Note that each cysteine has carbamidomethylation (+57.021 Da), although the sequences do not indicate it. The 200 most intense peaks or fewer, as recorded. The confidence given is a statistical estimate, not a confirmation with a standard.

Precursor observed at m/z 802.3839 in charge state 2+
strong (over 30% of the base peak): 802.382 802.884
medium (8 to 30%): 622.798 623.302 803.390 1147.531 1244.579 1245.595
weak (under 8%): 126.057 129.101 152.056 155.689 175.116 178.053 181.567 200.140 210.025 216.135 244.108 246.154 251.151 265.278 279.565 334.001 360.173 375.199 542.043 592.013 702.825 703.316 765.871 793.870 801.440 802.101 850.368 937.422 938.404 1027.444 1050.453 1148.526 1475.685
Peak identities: y1 175.116 | y2 246.154 | y3 375.199 | y7 850.368 | y8 937.422 | y10 1147.531 | y11 1244.579 | y11^2 622.798 | y12^2 702.825 | y13 1475.685 | b2 200.140 | b3 360.173 | parent-NH3^2 793.870 | parent^2 802.382 | y11^2 isotope 623.302 | parent^2 isotope 802.884 | parent^2 2nd isotope 803.390 | y10 isotope 1148.526
Match: KACPPLSCSLDEAR
How sure: very high
Alternatives: nothing close
Molecular formula: C65H110N20O23S2; Precursor error: +2.4 ppm; Intensity explained: 78%; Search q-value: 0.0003; Observed mass: 1602.753 Da; Order not fixed by the main ion series: P5-L6, C8-D11

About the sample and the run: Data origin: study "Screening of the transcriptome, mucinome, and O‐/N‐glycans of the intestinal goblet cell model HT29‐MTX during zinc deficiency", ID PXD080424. The material is from Homo sapiens. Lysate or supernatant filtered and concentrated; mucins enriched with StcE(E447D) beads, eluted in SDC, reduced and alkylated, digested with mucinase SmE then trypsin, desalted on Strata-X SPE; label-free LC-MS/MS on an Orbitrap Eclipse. Proteolysis: trypsin. Measured on Orbitrap Eclipse (HCD).